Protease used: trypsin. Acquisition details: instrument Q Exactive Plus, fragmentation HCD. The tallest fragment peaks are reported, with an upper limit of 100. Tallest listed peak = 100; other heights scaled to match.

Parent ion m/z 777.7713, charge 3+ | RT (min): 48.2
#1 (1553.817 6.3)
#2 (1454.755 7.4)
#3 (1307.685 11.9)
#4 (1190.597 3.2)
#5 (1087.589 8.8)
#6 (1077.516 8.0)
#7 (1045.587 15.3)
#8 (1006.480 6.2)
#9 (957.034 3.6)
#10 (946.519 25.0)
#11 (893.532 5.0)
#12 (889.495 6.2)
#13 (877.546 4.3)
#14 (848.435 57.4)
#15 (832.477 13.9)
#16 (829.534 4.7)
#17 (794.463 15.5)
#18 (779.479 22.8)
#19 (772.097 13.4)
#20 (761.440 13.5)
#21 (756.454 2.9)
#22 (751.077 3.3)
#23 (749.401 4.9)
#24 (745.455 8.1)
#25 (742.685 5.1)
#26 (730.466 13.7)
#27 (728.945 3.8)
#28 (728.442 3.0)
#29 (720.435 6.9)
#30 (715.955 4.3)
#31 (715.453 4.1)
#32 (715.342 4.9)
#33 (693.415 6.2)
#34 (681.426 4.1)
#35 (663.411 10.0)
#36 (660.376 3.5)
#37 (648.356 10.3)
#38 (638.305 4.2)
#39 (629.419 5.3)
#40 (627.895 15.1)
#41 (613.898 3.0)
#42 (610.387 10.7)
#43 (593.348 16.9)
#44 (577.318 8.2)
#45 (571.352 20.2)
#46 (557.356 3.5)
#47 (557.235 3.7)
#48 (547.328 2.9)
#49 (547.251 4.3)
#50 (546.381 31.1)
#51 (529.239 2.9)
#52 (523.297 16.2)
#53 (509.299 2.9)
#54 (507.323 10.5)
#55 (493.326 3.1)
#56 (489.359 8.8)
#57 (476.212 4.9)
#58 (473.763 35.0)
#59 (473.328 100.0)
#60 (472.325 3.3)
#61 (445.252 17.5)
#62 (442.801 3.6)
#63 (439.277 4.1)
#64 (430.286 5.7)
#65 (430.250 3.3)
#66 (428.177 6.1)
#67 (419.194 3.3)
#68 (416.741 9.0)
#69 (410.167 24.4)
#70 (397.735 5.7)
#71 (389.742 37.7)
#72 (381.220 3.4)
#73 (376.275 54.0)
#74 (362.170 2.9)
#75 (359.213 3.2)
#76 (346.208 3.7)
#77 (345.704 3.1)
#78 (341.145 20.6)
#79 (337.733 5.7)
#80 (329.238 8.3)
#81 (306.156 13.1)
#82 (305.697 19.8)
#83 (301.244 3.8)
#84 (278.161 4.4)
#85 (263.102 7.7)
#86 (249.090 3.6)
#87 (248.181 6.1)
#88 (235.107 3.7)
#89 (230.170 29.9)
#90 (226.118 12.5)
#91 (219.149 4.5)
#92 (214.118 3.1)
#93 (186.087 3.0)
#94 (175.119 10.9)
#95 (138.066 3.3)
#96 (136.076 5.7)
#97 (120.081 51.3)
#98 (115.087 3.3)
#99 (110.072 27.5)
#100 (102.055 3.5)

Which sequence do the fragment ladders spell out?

The 3+ precursor at m/z 777.7713 corresponds to a neutral mass of 2330.292 Da.

Reading the y ions from the C-terminus, with water plus a proton (19.018) as the start:
y1 376.275: +357.257 = K(+229.16)
y2 473.328: +97.053 = P
y3 610.387: +137.059 = H
y4 681.426: +71.039 = A
y6 877.546: +196.120 = tentatively P + V, order unknown
The gap from the last y ion to the whole peptide (MH+) is 1453.75, which corresponds to residues not identified by this step

From a start of one proton (1.007), the b ions read from the N-terminal end:
b1 329.238: +328.231 = V with the terminal +229.16
b2 430.286: +101.048 = T
b3 593.348: +163.062 = Y
b5 761.440: +168.092 = tentatively A + P, order unknown
b6 832.477: +71.037 = A
b7 889.495: +57.018 = G
b8 946.519: +57.024 = G
b9 1045.587: +99.068 = V
b11 1307.685: +262.098 = tentatively D + F, or M + M, order unknown
b12 1454.755: +147.070 = F
b13 1553.817: +99.062 = V

Across the two ladders, b 1553.817 to the complement of y 681.426: 97.06 = P

These singly charged ions give only part of the sequence: (+229.16)-VTY<gap 168.092>AGGV<gap 262.098>FVPAHPK(+229.16).

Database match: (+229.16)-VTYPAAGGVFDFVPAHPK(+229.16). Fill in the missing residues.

168.092 Da is PA, whose residues add up to 168.090.
262.098 Da is FD, whose residues add up to 262.095.
The whole peptide comes to 2330.283 Da, against 2330.292 measured.

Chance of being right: 0.99
Fragment matches:
376.275,y1
473.328,y2
610.387,y3
305.697,y3^2
681.426,y4
389.742,y5^2
877.546,y6
439.277,y6^2
329.238,b1
430.286,b2
593.348,b3
761.440,b5
832.477,b6
889.495,b7
946.519,b8
1045.587,b9
1307.685,b11
1454.755,b12
1553.817,b13
663.411,y4-18
301.244,a1
772.097,prec-17^3
186.087,int AGG
214.118,int GGV
235.107,int FD-28
263.102,int FD
306.156,int PAH
362.170,int TYP
419.194,int GVFD
110.072,imm. H
120.081,imm. F
136.076,imm. Y
230.170,cleaved tag